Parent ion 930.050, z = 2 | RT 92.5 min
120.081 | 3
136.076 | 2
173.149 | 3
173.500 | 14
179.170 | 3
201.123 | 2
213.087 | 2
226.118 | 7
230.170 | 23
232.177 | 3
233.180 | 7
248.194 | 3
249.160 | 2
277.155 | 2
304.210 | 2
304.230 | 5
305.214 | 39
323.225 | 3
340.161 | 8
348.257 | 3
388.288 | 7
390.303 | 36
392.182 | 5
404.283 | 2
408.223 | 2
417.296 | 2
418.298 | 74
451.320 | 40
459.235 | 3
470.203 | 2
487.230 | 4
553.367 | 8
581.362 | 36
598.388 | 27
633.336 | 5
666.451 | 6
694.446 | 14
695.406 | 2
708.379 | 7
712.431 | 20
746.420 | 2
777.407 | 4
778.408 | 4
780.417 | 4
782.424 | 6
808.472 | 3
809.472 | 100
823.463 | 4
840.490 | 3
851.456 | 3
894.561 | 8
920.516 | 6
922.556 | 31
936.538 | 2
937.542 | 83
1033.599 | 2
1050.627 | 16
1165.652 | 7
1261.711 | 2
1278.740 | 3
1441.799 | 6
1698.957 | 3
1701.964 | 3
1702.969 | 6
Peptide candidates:
- (tmtpro)-IYLDLPQNFK(tmtpro) (99%)
PTMs: a TMTpro tag on the N-terminus and a TMTpro tag on K10
Formula: C76[13C]14H141N15[15N]4O22
Matched intensity: 81%
Cleavages seen: 9 of 9
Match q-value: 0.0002
Source protein: E3 ubiquitin-protein ligase RNF14 (Rnf14, A6J3G1)
Taxon: Rattus norvegicus
Observed mass: 1858.085 Da
Peak assignments:
451.320,y1 +K(tmtpro)
598.388,y2 +F
712.431,y3 +N
840.490,y4 +Q
937.542,y5 +P
1050.627,y6 +L
1165.652,y7 +D
1278.740,y8 +L
1441.799,y9 +Y
418.298,b1 +(tmtpro)-I
581.362,b2 +Y
694.446,b3 +L
809.472,b4 +D
922.556,b5 +L
1261.711,b8 +PQN
695.406,y3-NH3
823.463,y4-NH3
920.516,y5-NH3
1033.599,y6-NH3
390.303,a1
553.367,a2
666.451,a3
894.561,a5
226.118,int. PQ
249.160,int. YL-CO
277.155,int. YL
340.161,int. PQN
392.182,int. YLD
487.230,int. PQNF
120.081,imm F
136.076,imm Y
305.214,tag ion

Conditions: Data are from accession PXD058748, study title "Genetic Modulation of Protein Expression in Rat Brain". The material is from Rattus norvegicus. Sample details: material: whole brain. For digestion, trypsin was used. Measured on Orbitrap Fusion (HCD).